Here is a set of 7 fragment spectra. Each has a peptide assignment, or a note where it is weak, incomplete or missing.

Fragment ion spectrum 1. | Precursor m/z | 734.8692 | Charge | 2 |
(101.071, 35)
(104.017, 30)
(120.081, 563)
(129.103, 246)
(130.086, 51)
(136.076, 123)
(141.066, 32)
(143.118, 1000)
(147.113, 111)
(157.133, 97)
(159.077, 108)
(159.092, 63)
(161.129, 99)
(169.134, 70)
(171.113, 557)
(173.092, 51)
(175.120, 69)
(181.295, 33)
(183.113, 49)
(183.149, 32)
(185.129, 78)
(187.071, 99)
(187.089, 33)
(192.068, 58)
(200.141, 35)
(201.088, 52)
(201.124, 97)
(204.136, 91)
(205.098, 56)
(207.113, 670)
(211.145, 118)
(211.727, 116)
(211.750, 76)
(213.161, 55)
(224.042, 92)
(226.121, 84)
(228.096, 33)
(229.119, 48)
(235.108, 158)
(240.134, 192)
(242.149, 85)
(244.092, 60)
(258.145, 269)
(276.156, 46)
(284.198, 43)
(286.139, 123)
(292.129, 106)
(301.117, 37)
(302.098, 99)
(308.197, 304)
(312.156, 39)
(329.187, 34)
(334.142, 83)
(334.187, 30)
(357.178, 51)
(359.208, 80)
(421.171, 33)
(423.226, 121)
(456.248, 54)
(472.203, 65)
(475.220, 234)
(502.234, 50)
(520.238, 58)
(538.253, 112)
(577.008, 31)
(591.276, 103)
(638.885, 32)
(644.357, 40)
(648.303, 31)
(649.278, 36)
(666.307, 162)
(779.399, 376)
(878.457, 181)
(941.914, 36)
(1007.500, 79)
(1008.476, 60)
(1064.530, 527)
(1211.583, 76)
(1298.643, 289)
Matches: unidentified

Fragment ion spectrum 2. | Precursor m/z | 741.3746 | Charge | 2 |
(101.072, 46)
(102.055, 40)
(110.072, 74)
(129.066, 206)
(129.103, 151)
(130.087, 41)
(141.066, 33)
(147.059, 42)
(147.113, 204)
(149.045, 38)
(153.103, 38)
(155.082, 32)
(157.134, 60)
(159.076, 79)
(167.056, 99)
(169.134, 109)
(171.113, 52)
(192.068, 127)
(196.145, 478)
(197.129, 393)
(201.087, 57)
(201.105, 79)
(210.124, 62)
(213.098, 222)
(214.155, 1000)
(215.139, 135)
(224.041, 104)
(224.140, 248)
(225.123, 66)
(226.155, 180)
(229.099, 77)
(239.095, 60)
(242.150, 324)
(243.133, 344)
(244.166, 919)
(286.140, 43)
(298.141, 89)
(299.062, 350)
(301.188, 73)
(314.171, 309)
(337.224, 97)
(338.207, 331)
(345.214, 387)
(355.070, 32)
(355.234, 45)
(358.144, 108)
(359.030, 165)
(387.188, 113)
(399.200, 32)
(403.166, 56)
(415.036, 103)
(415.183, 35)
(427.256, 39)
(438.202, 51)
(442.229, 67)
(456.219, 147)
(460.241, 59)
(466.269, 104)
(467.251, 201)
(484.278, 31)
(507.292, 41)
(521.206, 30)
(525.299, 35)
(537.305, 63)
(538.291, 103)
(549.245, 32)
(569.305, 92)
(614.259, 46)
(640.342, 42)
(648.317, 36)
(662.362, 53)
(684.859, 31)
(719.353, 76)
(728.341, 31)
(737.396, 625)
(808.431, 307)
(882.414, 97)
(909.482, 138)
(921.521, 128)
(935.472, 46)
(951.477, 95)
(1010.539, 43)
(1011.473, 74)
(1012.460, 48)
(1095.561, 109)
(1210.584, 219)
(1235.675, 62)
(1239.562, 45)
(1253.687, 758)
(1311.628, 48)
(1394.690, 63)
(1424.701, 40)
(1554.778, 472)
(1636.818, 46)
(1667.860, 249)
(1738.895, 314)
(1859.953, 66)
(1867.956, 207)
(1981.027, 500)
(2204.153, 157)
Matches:
#1 TGIDC[+71.0371]LAPALGSVHG - fairly confident
Labelled peaks: 244.166 a3; 737.396 y8; 242.150 int(ALG); 808.431 y9; 213.098 y2; 1210.584 y12; 456.219 y5; 921.521 y10; 387.188 b4; 1095.561 y11; 569.305 y6; 159.076 b2; 110.072 immonium H; 403.166 int(IDC[+71.0371]); 286.140 int(GID); 640.342 y7; 141.066 b2-H2O; 399.200 y4

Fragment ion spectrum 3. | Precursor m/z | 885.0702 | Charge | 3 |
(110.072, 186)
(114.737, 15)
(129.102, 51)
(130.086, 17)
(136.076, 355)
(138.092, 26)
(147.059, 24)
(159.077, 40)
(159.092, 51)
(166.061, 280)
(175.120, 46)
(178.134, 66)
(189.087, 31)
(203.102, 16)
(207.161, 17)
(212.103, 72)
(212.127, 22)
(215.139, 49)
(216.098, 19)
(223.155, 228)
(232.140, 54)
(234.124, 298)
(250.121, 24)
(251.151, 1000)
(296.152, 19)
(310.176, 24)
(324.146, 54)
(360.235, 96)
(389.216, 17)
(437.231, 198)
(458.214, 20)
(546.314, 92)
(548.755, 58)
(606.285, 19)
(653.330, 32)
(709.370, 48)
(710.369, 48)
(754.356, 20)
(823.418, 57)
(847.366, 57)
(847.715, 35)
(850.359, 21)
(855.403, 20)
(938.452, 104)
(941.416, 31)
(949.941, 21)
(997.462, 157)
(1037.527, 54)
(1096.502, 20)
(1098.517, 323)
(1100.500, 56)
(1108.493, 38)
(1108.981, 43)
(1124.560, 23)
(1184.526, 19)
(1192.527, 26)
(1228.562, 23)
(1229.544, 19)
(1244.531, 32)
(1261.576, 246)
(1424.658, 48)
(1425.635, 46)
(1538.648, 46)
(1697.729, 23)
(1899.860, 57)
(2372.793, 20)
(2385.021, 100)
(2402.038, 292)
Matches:
#1 LHWSTETTGTNYYTC[+71.0371]NYWGRK selected as M+1 - fairly confident
Labelled peaks: 251.151 b2; 136.076 immonium Y; 1098.517 y8; 2402.038 y19; 1261.576 y9; 223.155 a2; 437.231 b3; 110.072 immonium H; 997.462 y7; 938.452 b8-H2O; 2385.021 y19-NH3; 360.235 y3; 546.314 y4; 548.755 b10-H2O++; 823.418 y6; 324.146 int(HW); 129.102 y1-H2O; 159.092 immonium W; 710.369 y5 iso1; 709.370 y5; 1424.658 y10; 159.077 int(TG); 1108.493 y18++; 1244.531 y9-NH3; 941.416 y15-NH3++; 189.087 int(ST); 1192.527 y19-H2O++; 1228.562 b11; 949.941 y15++; 855.403 b7; 754.356 b6; 1096.502 b10-H2O; 296.152 int(HW-CO); 216.098 int(TN); 130.086 y1-NH3; 203.102 int(TT)

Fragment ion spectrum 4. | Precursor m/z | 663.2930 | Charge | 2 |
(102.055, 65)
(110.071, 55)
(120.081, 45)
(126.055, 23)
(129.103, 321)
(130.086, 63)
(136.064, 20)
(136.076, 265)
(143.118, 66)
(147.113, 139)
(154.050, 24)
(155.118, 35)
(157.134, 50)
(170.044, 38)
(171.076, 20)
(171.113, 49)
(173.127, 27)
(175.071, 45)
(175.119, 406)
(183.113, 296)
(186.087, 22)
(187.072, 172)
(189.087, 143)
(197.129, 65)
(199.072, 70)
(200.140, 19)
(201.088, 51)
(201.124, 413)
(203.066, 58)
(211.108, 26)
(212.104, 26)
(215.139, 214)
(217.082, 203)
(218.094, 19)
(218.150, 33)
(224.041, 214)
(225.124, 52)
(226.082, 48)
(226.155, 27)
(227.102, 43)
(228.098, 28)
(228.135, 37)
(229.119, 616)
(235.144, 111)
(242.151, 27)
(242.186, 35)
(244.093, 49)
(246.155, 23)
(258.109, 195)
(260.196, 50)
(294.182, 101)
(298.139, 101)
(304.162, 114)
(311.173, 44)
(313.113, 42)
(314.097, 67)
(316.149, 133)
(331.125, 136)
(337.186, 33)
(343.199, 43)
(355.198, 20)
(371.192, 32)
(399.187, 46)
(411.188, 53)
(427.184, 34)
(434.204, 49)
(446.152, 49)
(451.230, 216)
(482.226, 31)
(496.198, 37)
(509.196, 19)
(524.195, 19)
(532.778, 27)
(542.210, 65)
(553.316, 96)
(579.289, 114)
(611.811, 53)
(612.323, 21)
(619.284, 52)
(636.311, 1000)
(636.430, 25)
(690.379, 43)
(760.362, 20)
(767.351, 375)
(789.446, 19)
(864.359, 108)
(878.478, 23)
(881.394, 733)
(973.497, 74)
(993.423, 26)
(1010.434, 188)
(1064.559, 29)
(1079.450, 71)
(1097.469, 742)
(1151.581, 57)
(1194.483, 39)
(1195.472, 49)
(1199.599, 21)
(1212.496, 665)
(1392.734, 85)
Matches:
#1 IN[Deamidated]SENMGQFER - confident
Calculated monoisotopic mass: 1324.5718 Da
Cleavages seen: 10 of 10
Labelled peaks: 636.311 y5; 1097.469 y9; 881.394 y7; 1212.496 y10; 229.119 b2; 201.124 a2; 175.119 y1; 767.351 y6; 451.230 y3; 217.082 int(SE); 1010.434 y8; 189.087 int(SE-CO); 331.125 int(SEN); 316.149 b3; 304.162 y2; 579.289 y4; 864.359 y7-NH3; 298.139 b3-H2O; 1079.450 y9-H2O; 199.072 int(SE-H2O); 102.055 immonium E; 542.210 b5-NH3; 203.066 int(N[Deamidated]S); 619.284 y5-NH3; 244.093 int(EN); 1195.472 y10-NH3; 434.204 y3-NH3; 446.152 int(N[Deamidated]SEN); 226.082 int(EN-H2O); 120.081 immonium F; 175.071 int(N[Deamidated]S-CO); 313.113 int(SEN-H2O); 1194.483 y10-H2O; 427.184 b4-H2O; 211.108 b2-H2O; 186.087 int(GQ)

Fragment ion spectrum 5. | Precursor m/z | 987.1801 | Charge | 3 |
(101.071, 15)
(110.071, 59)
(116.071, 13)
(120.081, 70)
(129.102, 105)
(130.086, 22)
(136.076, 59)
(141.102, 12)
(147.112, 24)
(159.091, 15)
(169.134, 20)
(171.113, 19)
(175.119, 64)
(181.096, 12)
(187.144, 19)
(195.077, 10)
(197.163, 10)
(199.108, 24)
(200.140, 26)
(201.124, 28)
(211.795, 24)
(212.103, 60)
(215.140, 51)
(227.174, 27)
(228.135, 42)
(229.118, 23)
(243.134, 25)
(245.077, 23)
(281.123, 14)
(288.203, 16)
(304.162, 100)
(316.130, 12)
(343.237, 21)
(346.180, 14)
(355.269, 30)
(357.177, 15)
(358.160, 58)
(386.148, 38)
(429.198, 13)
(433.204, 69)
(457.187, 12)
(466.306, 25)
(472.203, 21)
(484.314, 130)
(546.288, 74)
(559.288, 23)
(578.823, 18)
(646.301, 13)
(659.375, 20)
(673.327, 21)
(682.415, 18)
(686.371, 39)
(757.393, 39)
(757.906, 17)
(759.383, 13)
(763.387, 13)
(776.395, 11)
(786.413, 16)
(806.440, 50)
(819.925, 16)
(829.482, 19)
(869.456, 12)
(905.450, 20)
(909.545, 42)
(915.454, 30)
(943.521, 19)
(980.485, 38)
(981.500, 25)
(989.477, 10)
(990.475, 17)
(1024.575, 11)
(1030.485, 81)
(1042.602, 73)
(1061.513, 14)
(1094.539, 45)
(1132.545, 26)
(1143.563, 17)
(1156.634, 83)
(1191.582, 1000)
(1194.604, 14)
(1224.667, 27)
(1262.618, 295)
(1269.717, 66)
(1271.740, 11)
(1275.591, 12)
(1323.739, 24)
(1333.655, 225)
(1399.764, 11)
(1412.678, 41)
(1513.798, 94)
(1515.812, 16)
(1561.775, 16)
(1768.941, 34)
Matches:
#1 KLLEPTFGGVNLEDIAAPNC[+71.0371]FIIEER - fairly confident
Labelled peaks: 1191.582 y9; 1262.618 y10; 1333.655 y11; 484.314 b4; 304.162 y2; 1513.798 b14; 1156.634 b11; 546.288 y4; 1042.602 b10; 120.081 immonium F; 433.204 y3; 1269.717 b12; 175.119 y1; 212.103 int(PN); 358.160 int(LED); 215.140 int(LE-CO); 806.440 y6; 1094.539 y8; 228.135 int(NL); 757.393 b14++; 980.485 y7; 386.148 int(PNC[+71.0371]); 1768.941 b17; 355.269 b3; 201.124 int(DI-CO); 227.174 int(LL); 200.140 int(NL-CO); 466.306 b4-H2O; 243.134 int(LE); 981.500 precursor-NH3+++; 199.108 int(PT); 245.077 int(ED); 559.288 int(PTFGGV); 229.118 int(DI); 472.203 int(NLED); 659.375 y5; 169.134 b3-H2O++; 829.482 b7; 943.521 b9; 171.113 int(PT-CO); 578.823 b11++; 682.415 b6; 1561.775 y13; 357.177 int(NLE); 759.383 int(PNC[+71.0371]FII); 429.198 int(EDIA); 646.301 int(PNC[+71.0371]FI); 457.187 int(APNC[+71.0371]); 181.096 int(PT-H2O); 1024.575 b10-H2O

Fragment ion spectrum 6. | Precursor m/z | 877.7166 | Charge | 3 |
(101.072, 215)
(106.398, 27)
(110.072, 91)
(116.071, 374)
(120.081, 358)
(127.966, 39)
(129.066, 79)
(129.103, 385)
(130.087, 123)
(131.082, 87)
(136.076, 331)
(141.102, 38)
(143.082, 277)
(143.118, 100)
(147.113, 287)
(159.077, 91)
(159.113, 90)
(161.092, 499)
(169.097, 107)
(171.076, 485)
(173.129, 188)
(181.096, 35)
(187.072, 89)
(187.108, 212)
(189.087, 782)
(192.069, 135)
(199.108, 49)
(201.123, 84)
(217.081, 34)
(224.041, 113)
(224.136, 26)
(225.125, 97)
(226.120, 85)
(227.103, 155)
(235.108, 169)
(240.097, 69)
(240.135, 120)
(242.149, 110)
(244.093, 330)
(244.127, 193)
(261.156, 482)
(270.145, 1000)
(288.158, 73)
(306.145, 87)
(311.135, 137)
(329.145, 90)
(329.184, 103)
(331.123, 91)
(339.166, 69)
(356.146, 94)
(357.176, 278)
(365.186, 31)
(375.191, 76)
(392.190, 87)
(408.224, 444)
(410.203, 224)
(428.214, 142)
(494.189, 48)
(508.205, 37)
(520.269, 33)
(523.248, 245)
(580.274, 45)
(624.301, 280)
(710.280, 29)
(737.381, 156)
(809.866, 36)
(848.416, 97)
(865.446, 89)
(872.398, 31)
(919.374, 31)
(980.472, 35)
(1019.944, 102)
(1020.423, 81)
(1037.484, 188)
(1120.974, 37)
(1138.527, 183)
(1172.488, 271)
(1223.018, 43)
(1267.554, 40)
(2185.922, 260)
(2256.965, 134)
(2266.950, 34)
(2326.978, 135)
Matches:
#1 STVSAFSDQYQQETGDQLTDFNK and a sodium ion in place of a proton (+21.982 Da), position not fixed by the fragments - fairly confident
Labelled peaks: 270.145 b3-H2O; 189.087 b2; 161.092 a2; 171.076 b2-H2O; 261.156 y2; 408.224 y3; 129.103 y1-H2O; 120.081 immonium F; 136.076 immonium Y; 244.093 int(DQ); 147.113 y1; 624.301 y5; 357.176 b4-H2O; 1172.488 y20++; 2185.922 y18; 523.248 y4; 101.072 immonium Q; 187.108 int(VS); 244.127 y2-NH3; 173.129 int(TV-CO); 1037.484 y9; 1138.527 y10; 235.108 int(FS); 737.381 y6; 428.214 b5-H2O; 2326.978 y20-NH3; 2256.965 y19; 130.087 y1-NH3; 242.149 int(QL); 169.097 int(VS-H2O); 1019.944 y17++; 848.416 y7-NH3; 159.077 int(SA); 159.113 int(VS-CO); 865.446 y7; 131.082 y2++; 306.145 int(SAF); 201.123 int(TV); 375.191 b4; 288.158 b3; 980.472 y8; 217.081 int(TD)

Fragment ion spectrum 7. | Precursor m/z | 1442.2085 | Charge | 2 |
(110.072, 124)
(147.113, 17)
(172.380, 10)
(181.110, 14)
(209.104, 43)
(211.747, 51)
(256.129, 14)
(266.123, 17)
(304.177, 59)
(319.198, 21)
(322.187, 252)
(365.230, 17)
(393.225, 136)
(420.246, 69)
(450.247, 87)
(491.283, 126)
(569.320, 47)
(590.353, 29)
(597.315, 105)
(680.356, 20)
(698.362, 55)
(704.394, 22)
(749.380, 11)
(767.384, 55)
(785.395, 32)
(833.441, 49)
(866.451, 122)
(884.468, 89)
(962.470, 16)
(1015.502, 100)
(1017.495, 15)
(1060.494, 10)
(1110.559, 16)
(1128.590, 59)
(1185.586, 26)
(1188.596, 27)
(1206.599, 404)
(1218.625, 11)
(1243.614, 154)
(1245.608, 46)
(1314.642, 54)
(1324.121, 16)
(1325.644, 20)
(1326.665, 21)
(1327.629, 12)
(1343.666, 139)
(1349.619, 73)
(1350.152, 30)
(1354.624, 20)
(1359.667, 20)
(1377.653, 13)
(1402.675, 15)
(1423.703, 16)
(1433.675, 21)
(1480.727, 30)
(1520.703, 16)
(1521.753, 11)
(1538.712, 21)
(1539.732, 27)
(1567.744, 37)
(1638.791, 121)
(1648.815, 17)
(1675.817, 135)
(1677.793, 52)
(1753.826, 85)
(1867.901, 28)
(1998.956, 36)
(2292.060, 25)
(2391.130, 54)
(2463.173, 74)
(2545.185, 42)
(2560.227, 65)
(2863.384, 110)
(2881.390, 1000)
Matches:
#1 AIHAGFTSVMIDASHHPFEENVATTAK selected as M+2 - confident
Calculated monoisotopic mass: 2880.3865 Da
Cleavages seen: 22 of 26
Labelled peaks: 2881.390 precursor; 1206.599 y11; 322.187 b3; 1243.614 b12; 1343.666 y12; 393.225 b4; 1675.817 b16; 491.283 y5; 110.072 immonium H; 866.451 b9-H2O; 1638.791 y15; 597.315 b6; 1015.502 b10; 884.468 b9; 450.247 b5; 1753.826 y16; 420.246 y4; 2560.227 y24; 304.177 b3-H2O; 1128.590 b11; 767.384 b8-H2O; 698.362 b7; 1314.642 b13; 2391.130 b22; 833.441 y8; 569.320 a6; 209.104 int(HA); 2545.185 b24-H2O; 1567.744 y14; 785.395 b8; 1480.727 y13; 590.353 y6; 1188.596 y11-H2O; 2292.060 b21; 704.394 y7; 319.198 y3; 680.356 b7-H2O; 1325.644 y12-H2O; 147.113 y1; 266.123 int(HAG); 365.230 a4; 962.470 y9; 1324.121 b25-NH3++; 1110.559 b11-H2O; 181.110 int(HA-CO)

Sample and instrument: Sampled organism(s): Bacillus subtilis subsp. subtilis str. 168. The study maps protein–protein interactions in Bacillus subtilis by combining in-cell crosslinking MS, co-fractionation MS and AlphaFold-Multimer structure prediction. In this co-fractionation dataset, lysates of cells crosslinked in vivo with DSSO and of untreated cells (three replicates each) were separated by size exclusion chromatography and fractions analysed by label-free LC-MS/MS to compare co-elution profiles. Digestion enzyme: trypsin. The data come from Q Exactive.